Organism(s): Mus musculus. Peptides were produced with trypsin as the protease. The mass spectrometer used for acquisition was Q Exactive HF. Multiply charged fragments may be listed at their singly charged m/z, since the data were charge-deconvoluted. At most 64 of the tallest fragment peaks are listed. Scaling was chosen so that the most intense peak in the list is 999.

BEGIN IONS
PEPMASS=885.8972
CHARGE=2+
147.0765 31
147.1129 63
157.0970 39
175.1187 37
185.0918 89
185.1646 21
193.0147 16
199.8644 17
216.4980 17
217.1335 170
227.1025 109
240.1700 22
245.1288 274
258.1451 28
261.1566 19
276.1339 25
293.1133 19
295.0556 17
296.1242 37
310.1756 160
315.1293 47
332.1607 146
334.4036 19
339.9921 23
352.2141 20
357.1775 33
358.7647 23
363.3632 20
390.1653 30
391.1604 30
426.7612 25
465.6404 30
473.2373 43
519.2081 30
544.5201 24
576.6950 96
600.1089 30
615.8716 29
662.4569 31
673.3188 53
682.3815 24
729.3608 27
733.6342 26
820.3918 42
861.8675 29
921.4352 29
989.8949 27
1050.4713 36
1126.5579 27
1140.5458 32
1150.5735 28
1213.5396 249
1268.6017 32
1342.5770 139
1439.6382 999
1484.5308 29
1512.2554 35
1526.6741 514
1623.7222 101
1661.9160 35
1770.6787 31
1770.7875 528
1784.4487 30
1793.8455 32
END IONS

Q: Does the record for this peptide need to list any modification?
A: The answer is no.

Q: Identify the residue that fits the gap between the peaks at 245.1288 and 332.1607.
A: The gap amounts to 87.0319; the matching residue is serine (S) at residue mass 87.0320.

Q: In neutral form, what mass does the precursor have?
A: Applying (m/z − 1.00728) × 2 yields 1769.780 Da.

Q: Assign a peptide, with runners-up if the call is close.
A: FPSPEYETFAEYYK
Match confidence: high, 99%

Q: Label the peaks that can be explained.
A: 147.1129 [y1]; 157.0970 [internal-PS-CO]; 185.0918 [internal-PS]; 217.1335 [a2]; 227.1025 [internal-PE]; 245.1288 [b2]; 293.1133 [internal-EY]; 310.1756 [y2]; 332.1607 [b3]; 390.1653 [internal-PEY]; 473.2373 [y3]; 519.2081 [internal-PEYE]; 673.3188 [y5]; 820.3918 [y6]; 921.4352 [y7]; 1050.4713 [y8]; 1213.5396 [y9]; 1342.5770 [y10]; 1439.6382 [y11]; 1526.6741 [y12]; 1623.7222 [y13]; 1770.7875 [precursor]